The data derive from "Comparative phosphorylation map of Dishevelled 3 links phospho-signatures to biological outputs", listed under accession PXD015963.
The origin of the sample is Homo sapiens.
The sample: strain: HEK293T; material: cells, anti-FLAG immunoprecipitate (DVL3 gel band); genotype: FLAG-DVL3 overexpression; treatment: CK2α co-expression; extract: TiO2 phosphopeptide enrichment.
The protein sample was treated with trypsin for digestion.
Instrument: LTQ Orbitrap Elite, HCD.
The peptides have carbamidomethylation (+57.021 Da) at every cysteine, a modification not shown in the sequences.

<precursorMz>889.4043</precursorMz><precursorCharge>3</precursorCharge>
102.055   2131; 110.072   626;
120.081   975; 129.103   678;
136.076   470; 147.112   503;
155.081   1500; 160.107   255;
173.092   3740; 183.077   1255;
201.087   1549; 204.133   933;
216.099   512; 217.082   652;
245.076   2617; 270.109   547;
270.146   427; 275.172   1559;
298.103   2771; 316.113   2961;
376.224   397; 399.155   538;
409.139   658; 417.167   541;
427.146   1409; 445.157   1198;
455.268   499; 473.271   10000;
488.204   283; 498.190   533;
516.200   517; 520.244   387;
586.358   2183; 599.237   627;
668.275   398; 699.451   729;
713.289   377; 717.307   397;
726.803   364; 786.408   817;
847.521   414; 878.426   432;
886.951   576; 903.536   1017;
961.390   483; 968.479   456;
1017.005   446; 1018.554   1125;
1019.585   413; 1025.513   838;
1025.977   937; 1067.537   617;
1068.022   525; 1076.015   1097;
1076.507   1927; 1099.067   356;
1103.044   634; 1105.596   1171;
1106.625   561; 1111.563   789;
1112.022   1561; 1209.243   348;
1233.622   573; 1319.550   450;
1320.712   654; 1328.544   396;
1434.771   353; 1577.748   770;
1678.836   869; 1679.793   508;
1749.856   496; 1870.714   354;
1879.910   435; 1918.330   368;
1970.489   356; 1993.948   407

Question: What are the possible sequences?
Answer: EADEATNYNSHNSQSN[+0.9840]GFLLPTAGK
Probability: 0.99

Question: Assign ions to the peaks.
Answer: a1 = 102.06 | imm(H) = 110.07 | imm(F) = 120.08 | y1-H2O = 129.10 | imm(Y) = 136.08 | y1 = 147.11 | a2 = 173.09 | b2-H2O = 183.08 | b2 = 201.09 | y2 = 204.13 | int TN = 216.10 | int DE-CO = 217.08 | int DE = 245.08 | int PTA = 270.15 | y3 = 275.17 | b3-H2O = 298.10 | b3 = 316.11 | y4 = 376.22 | b4-H2O = 427.15 | b4 = 445.16 | y5-H2O = 455.27 | y5 = 473.27 | b5-H2O = 498.19 | b5 = 516.20 | y6 = 586.36 | b6-H2O = 599.24 | y7 = 699.45 | y15++ = 786.41 | y17-NH3++ = 878.43 | y9 = 903.54 | y18++ = 968.48 | y10 = 1018.55 | y20++ = 1076.02 | y20++ 13C = 1076.51 | y11 = 1105.60

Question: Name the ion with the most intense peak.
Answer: Peak m/z 473.271 -> y5: the last 5 residues (PTAGK), charge 1+.

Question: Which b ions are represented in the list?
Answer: b2, b3, b4 and b5.